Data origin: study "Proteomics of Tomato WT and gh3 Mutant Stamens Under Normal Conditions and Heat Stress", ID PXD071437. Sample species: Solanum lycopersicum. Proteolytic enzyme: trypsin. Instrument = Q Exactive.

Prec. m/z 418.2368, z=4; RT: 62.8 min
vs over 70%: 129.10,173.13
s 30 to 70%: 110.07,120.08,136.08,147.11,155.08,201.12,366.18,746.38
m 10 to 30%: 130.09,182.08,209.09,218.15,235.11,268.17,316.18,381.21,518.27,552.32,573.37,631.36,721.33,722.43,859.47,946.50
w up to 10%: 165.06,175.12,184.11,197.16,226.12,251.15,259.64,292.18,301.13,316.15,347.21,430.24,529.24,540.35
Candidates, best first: {"TNKPGILSLDIHYAK": "confident"}
PTMs: none; Mass error: -1.1 ppm; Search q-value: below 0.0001; Taxon: Solanum lycopersicum; Precursor neutral mass: 1668.918 Da; Order not shown by the fragments: T1-L7
Ions assigned: Imm-H at 110.07 | y1-H2O at 129.10 | y1-NH3 at 130.09 | Imm-Y at 136.08 | y1 at 147.11 | internal PG at 155.08 | y2-NH3 at 201.12 | y2 at 218.15 | internal YA at 235.11 | internal IH at 251.15 | y4++ at 259.64 | internal PGI at 268.17 | internal HY at 301.13 | internal SLD at 316.15 | y5++ at 316.18 | internal DIH at 366.18 | y3 at 381.21 | y7++ at 430.24 | y4 at 518.27 | internal DIHY at 529.24 | y5 at 631.36 | y6 at 746.38 | y7 at 859.47 | y8 at 946.50